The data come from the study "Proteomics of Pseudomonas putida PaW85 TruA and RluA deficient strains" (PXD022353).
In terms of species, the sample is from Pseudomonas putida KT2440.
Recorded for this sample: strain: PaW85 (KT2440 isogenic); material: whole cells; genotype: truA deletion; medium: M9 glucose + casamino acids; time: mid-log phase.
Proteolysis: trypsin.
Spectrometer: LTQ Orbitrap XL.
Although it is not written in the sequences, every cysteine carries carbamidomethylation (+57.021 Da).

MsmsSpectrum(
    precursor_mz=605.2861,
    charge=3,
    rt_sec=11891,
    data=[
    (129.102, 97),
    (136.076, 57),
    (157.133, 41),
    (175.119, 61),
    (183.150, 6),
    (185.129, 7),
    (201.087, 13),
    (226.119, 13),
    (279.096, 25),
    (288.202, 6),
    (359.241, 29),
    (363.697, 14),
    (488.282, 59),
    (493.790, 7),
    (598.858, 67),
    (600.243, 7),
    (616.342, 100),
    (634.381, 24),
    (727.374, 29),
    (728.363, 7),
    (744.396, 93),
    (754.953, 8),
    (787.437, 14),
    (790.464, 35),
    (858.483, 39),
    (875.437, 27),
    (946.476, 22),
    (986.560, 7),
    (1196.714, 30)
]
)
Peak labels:
  175.119 y(1) +R
  288.202 y(2) +L
  359.241 y(3) +A
  488.282 y(4) +E
  616.342 y(5) +Q
  744.396 y(6) +Q
  875.437 y(7) +M
  946.476 y(8) +A
  279.096 b(2) +YD
  727.374 y(6)-NH3
  363.697 y(6)-H2O²⁺
  157.133 internal AL-CO
  185.129 internal AL
  201.087 internal AE
  136.076 imm Y
Match: YDAELFEAMQQEALR - almost certain
Error: +0.7 ppm
Bond coverage: 9 of 14
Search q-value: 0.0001
Species: Pseudomonas putida